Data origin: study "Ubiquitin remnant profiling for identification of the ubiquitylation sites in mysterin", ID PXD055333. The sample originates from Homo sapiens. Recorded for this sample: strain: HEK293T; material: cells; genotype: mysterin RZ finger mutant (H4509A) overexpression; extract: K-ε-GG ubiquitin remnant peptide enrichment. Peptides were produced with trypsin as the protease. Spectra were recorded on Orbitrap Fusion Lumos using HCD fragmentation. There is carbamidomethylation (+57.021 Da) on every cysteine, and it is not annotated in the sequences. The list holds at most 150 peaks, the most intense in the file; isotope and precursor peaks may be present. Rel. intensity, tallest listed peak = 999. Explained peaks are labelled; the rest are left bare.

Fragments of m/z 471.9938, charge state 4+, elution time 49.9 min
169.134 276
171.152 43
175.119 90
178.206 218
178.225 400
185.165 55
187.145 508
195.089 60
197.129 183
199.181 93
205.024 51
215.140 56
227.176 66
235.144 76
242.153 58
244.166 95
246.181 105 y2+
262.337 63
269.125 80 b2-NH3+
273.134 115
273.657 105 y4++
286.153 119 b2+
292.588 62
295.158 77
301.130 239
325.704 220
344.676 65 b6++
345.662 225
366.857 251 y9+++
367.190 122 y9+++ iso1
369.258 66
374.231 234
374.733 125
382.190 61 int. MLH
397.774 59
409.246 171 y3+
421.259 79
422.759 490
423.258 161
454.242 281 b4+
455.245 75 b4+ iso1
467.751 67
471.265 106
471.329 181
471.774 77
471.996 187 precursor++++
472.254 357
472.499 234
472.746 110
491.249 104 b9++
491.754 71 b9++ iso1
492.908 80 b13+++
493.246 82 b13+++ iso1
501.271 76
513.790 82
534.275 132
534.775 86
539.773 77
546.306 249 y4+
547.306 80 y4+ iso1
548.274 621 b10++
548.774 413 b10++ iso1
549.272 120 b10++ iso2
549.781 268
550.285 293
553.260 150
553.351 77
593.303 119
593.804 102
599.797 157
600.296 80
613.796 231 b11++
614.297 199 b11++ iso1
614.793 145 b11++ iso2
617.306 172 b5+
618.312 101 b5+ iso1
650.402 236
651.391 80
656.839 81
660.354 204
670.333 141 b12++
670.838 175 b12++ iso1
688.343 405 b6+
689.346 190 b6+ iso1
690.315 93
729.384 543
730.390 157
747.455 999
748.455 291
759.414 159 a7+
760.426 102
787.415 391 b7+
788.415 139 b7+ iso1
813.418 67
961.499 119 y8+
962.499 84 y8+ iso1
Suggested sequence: ERPAYAVHGNMLHYVK
Confidence: 0.99
Other contenders: none close
Modifications: none; Monoisotopic mass: 1883.9465 Da; Error: -0.2 ppm; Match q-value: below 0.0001; Species: Homo sapiens; Neutral mass: 1883.946 Da; Order taken from the database: E1-R2, P3-A4, V15-K16